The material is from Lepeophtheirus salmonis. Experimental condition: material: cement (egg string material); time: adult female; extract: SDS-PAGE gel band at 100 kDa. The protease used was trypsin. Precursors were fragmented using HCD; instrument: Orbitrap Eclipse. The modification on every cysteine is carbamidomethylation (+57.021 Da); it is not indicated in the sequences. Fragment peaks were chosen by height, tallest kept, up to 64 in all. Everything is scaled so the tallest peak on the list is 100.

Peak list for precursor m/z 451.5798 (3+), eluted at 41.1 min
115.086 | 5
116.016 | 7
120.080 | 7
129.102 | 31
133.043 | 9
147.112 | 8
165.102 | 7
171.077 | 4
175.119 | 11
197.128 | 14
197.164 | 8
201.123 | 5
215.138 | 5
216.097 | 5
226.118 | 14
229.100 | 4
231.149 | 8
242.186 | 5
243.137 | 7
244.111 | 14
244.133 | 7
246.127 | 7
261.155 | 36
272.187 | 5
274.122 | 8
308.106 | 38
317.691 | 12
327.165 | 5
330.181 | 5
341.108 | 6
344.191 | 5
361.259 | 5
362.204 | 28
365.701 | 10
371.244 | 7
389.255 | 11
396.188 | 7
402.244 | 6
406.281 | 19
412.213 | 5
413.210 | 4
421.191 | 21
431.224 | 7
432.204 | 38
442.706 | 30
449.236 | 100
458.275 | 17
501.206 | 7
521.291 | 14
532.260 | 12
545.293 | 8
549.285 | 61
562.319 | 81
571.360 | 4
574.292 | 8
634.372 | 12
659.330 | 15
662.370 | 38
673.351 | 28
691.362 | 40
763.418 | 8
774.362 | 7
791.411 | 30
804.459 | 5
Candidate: KIFCIEISTNK (0.99)
Formula: C60H101N15O18S | Backbone bonds with an ion: 9 of 10 | From protein: (salmon louse) hypothetical protein (LSAA_3770, A0A7R8CGE0) | Residues: 85-95 | Taxon: Lepeophtheirus salmonis | Precursor neutral mass: 1351.718 Da | Order not shown by the fragments: K1-I2
Peak identities: [(120.080, "immonium F"), (129.102, "y1-H2O"), (133.043, "immonium C(cam)"), (147.112, "y1"), (201.123, "internal IS"), (216.097, "internal TN"), (242.186, "b2"), (246.127, "internal CI-CO"), (261.155, "y2"), (274.122, "internal CI"), (308.106, "internal FC"), (344.191, "y3-H2O"), (361.259, "a3"), (362.204, "y3"), (371.244, "b3-H2O"), (389.255, "b3"), (421.191, "internal IFC"), (431.224, "y4-H2O"), (449.236, "y4"), (521.291, "a4"), (532.260, "b4-NH3"), (545.293, "y5-NH3"), (549.285, "b4"), (562.319, "y5"), (634.372, "a5"), (662.370, "b5"), (673.351, "y6-H2O"), (691.362, "y6"), (763.418, "a6"), (791.411, "b6")]